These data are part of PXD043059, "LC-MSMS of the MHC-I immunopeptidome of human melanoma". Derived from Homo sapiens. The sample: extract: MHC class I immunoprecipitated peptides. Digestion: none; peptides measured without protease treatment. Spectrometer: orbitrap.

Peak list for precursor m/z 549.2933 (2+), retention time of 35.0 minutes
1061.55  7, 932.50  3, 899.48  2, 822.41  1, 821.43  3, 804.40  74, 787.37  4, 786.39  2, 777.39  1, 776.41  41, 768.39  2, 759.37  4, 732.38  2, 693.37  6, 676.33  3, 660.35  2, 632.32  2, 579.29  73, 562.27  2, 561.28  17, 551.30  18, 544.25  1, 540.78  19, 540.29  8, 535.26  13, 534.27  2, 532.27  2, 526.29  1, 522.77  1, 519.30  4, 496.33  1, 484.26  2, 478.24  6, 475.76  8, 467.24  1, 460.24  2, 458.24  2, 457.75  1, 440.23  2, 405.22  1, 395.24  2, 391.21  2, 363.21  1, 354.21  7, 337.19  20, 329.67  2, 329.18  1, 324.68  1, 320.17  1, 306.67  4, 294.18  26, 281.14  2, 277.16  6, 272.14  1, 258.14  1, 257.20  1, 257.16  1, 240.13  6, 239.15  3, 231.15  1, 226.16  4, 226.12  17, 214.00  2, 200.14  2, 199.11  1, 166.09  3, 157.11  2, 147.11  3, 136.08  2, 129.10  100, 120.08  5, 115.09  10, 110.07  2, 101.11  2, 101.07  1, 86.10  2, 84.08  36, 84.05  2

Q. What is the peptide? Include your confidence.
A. {"RYASTPQKF": "99%"}

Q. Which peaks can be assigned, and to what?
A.
166.09,y1 +F
294.18,y2 +K
519.30,y4 +PQ
320.17,b2 +RY
391.21,b3 +A
478.24,b4 +S
579.29,b5 +T
804.40,b7 +PQ
932.50,b8 +K
277.16,y2-NH3
405.22,y3-NH3
460.24,b4-H2O
561.28,b5-H2O
562.27,b5-NH3
281.14,b5-H2O 2+
329.67,b6-H2O 2+
786.39,b7-H2O
787.37,b7-NH3
457.75,b8-H2O 2+
458.24,b8-NH3 2+
363.21,a3
551.30,a5
776.41,a7
540.29,p-H2O 2+
540.78,p-NH3 2+
199.11,TP internal
226.12,PQ internal
257.16,QK internal
354.21,PQK internal
84.05,immonium Q-NH3
84.08,immonium K-NH3
101.07,immonium Q
101.11,immonium K
120.08,immonium F
136.08,immonium Y